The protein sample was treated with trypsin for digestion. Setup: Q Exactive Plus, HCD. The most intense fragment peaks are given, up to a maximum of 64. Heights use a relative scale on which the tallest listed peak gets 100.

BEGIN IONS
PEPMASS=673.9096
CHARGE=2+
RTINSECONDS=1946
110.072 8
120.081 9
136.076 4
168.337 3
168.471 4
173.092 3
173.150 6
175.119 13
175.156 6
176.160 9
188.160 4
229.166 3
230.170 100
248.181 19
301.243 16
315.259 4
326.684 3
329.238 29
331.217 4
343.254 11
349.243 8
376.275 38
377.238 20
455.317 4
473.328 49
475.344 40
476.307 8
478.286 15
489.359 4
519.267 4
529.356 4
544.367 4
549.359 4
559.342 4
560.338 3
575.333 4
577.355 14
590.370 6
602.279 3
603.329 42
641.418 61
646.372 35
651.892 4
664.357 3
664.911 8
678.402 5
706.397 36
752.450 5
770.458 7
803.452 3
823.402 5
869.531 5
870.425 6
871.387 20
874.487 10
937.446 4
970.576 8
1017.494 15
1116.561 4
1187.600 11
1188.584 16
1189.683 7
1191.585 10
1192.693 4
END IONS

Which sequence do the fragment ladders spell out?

Given a precursor m/z of 673.9096 and a charge of 2+, the neutral mass equals 1345.805 Da.

Stepping through the y ions from the C-terminus, beginning from water plus a proton (19.018):
y1 376.275: +357.257 = K(+229.16)
y2 473.328: +97.053 = P
y3 544.367: +71.039 = A
y4 641.418: +97.051 = P
y5 770.458: +129.040 = E
y6 869.531: +99.073 = V
y7 970.576: +101.045 = T
MH+ exceeds the last y ion by 376.24, corresponding to F with the terminal +229.16

The b series is read from the N-terminus and starts from a proton (1.007):
b1 377.238: +376.231 = F with the terminal +229.16
b2 478.286: +101.048 = T
b3 577.355: +99.069 = V
b4 706.397: +129.042 = E
b5 803.452: +97.055 = P
b6 874.487: +71.035 = A
Difference between MH+ less water and the last b ion: 454.31 = tentatively K(+229.16) + P, order unknown

The matched peptide is [TMT6plex]-FTVEPAPK[TMT6plex], calculated mass 1345.801 Da.

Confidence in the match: very high, 99%
Matched peaks: 376.275 y1, 473.328 y2, 544.367 y3, 641.418 y4, 770.458 y5, 869.531 y6, 970.576 y7, 377.238 b1, 478.286 b2, 577.355 b3, 706.397 b4, 803.452 b5, 874.487 b6, 455.317 y2-18, 752.450 y5-18, 559.342 b3-18, 349.243 a1, 549.359 a3, 678.402 a4, 120.081 F immonium, 230.170 cleaved tag